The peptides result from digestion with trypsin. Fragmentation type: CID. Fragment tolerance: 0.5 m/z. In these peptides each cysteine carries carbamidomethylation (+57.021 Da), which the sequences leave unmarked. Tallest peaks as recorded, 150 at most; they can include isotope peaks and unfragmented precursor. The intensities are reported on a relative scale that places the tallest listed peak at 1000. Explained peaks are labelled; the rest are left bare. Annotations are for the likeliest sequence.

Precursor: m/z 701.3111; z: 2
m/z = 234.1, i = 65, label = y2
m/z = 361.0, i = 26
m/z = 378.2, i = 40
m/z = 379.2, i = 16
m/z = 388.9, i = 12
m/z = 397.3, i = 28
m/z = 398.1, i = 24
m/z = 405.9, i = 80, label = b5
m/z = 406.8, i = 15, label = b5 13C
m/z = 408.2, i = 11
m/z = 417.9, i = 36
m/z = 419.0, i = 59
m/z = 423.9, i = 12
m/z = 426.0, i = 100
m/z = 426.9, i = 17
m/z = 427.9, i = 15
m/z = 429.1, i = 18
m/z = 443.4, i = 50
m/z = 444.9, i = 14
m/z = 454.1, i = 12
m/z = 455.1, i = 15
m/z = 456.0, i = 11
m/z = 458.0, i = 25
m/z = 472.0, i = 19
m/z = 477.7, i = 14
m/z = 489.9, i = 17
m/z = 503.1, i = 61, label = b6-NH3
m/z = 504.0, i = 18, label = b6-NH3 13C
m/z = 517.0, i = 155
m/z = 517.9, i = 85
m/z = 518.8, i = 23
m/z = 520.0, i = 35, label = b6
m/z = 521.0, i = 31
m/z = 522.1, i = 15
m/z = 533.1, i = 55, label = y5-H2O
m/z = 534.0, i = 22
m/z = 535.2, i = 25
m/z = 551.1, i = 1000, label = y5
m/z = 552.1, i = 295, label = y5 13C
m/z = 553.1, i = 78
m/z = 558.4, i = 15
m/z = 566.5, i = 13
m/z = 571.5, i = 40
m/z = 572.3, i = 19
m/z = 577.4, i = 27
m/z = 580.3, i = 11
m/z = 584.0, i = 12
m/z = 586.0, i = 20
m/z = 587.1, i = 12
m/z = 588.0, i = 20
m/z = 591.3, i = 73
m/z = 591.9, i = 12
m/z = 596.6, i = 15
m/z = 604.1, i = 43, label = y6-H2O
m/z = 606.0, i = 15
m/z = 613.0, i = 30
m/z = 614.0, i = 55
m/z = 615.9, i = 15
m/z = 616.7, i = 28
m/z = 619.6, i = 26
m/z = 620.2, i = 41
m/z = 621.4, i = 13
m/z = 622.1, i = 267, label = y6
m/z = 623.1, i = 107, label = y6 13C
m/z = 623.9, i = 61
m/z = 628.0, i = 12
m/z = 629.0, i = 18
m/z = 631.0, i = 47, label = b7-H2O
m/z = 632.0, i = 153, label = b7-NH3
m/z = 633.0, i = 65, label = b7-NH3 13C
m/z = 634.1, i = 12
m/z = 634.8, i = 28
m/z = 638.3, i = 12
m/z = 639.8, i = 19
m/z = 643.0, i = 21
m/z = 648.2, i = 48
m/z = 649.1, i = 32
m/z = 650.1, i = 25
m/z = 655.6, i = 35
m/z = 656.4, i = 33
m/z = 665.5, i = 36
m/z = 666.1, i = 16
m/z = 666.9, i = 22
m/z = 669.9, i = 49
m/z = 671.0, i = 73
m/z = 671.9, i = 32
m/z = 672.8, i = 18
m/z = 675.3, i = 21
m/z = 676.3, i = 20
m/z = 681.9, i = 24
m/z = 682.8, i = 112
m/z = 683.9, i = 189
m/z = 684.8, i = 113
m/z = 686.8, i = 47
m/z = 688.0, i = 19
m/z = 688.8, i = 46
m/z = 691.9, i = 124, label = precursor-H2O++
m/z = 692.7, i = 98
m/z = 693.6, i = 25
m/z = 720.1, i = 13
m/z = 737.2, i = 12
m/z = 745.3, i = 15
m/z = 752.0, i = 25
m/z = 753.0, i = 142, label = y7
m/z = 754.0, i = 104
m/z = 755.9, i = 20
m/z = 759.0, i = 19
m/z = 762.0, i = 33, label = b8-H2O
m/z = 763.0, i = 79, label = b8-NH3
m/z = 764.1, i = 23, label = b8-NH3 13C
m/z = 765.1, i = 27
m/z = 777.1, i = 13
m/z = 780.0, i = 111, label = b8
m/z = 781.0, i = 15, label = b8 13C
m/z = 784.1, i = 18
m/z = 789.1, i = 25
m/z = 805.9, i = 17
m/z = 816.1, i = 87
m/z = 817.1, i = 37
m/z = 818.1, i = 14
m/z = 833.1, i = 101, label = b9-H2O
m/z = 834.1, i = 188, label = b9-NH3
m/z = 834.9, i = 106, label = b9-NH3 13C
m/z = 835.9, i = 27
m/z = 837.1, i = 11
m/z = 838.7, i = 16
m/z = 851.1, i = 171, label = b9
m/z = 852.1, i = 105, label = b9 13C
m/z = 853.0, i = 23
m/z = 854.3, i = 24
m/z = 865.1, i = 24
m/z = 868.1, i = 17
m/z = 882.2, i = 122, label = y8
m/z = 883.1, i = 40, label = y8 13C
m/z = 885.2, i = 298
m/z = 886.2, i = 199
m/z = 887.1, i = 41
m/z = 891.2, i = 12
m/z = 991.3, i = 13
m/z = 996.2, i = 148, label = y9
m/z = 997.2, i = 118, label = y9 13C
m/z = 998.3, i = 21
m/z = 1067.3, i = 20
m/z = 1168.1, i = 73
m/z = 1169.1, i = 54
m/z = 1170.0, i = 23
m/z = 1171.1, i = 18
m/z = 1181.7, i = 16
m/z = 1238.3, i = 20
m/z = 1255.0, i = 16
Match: YGGGANEMAPGYSK (prob. 99%)
Mods: none | Formula: C60H88N16O21S | Precursor error: +3.3 ppm | Share of listed intensity explained: 48% | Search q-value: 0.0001 | Observed mass: 1400.608 Da | Order not fixed by the main ion series: Y1-A5, P10-Y12, S13-K14